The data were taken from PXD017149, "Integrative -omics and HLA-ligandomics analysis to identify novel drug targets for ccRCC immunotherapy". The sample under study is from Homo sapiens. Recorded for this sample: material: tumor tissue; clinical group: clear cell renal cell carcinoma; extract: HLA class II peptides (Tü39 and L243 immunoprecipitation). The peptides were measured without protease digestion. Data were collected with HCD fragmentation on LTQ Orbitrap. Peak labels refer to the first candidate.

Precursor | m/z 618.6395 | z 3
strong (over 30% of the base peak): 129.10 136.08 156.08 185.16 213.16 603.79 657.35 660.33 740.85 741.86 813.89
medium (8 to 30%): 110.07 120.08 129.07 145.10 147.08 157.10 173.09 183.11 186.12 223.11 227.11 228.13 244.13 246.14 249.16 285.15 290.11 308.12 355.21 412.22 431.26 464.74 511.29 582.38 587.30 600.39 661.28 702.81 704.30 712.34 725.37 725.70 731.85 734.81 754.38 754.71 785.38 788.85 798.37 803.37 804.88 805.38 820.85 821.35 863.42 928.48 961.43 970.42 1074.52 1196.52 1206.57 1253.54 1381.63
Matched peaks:
- 813.89: y14²⁺
- 603.79: y10²⁺
- 660.33: y11²⁺
- 741.86: y12²⁺
- 657.35: y6
- 136.08: imm(Y)
- 785.38: y13²⁺
- 246.14: y2
- 147.08: y1
- 290.11: internal GSY-H2O
- 228.13: b3
- 1206.57: y10
- 863.42: y15²⁺
- 308.12: internal GSY
- 129.07: b2
- 431.26: y4
- 805.38: y14-NH3²⁺
- 511.29: internal PEGKV
- 244.13: internal VGS
- 412.22: internal PEGK
- 804.88: b15²⁺
- 464.74: y8²⁺
- 285.15: b4
- 928.48: y8
Call: GAVGSYIYDRDPEGKVQ
Certainty: near certain
Could also be: none close
Theoretical neutral mass: 1852.8955 Da | Share of listed intensity explained: 44% | From protein: Cysteine-rich protein 2 (CRIP2, P52943) | Species: Homo sapiens | Order taken from the database: G1-A2, Y8-D9, R10-D11, P12-E13, G14-K15